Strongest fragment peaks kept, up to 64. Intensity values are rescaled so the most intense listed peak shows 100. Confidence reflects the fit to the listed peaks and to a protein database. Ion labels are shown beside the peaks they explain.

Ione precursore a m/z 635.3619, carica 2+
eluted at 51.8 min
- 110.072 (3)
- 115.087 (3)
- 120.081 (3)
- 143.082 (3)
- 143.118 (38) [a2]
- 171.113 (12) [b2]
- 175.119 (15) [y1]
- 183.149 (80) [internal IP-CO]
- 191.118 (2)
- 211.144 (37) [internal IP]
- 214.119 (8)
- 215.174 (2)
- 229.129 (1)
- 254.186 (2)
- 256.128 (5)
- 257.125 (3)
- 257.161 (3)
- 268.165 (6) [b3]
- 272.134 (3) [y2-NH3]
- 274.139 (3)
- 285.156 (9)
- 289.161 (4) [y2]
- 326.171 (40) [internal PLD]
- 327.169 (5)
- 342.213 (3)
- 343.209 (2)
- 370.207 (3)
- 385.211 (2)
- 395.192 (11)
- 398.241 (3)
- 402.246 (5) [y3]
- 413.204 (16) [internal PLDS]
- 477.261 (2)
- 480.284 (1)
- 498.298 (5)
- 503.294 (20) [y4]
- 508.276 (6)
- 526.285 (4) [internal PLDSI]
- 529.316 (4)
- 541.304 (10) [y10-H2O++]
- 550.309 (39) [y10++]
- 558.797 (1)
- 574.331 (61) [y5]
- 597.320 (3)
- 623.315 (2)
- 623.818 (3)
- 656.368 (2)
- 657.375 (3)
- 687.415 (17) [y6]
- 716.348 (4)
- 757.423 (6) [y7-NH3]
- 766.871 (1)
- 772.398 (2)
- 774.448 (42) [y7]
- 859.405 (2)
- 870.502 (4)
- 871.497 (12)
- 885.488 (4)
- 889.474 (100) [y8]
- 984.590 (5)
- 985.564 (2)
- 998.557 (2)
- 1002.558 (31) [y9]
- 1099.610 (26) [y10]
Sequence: GIPLDSIATLNR
Chance of being right: 99%
Modifications: none | Molecular formula: C55H96N16O18 | Monoisotopic mass: 1268.7089 Da | Error: +0.3 ppm | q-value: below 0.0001 | From protein: Succinate dehydrogenase iron-sulfur protein (sdhB, Q0RE26) | Position in protein: 227-238 | Taxon: Frankia alni | Precursor neutral mass: 1268.709 Da
Probable second peptide in the scan: SSVLLDQPWVK, 2+, precursor 636.35. Ions: b3 = 274.139 | y4 = 529.316 | y5 = 657.375 | y6 = 772.398 | y7 = 885.488

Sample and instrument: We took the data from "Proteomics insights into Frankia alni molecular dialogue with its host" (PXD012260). The sample comes from Frankia alni ACN14a. The protease here was trypsin. Source instrument: Q Exactive.